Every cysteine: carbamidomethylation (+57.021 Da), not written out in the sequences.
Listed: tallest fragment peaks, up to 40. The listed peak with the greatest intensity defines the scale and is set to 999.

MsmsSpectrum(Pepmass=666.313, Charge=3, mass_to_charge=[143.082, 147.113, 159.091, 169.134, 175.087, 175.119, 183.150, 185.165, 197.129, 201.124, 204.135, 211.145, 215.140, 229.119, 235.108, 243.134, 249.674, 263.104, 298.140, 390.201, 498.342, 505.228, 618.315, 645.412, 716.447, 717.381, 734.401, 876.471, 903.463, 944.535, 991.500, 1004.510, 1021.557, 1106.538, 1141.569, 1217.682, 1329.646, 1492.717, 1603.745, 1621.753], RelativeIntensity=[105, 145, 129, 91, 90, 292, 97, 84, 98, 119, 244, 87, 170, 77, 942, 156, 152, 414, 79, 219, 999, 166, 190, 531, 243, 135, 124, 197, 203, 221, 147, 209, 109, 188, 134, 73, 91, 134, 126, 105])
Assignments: 147.113: y1 +K | 204.135: y2 +G | 390.201: y4 +GE | 618.315: y6 +LD | 717.381: y7 +V | 903.463: y8 +W | 1004.510: y9 +T | 1141.569: y10 +H | 1329.646: y12 +TS | 1621.753: y14 +EY | 263.104: b2 +DF | 505.228: b4 +LE | 1492.717: b12 | 1603.745: y14-H2O | 235.108: a2 | 201.124: int. LD-CO | 215.140: int. LE-CO | 229.119: int. LD | 243.134: int. LE | 159.091: W immonium
Possible identities:
#1 DFLEYTSHTWVLDGEGK (99%)
Molecular formula: C91H129N21O30; Bond coverage: 13 of 16; Protein match: Ferric nitrobindin-like protein (SRIMR7_16630, A0ABY3Z210); Protein positions: 50-66; Species: Streptomyces rimosus; Measured neutral mass: 1995.917 Da; Stretches of unproven order: D1-F2, T6-S7, G14-E15

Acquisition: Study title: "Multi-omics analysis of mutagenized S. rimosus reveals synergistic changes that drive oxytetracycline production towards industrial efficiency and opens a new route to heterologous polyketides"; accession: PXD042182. Sample source (organism): Streptomyces rimosus subsp. rimosus. Sample conditions: material: cells. The proteins underwent trypsin digestion. MS used: Q Exactive HF. Multiply charged fragments may be listed at their singly charged m/z, since the data were charge-deconvoluted.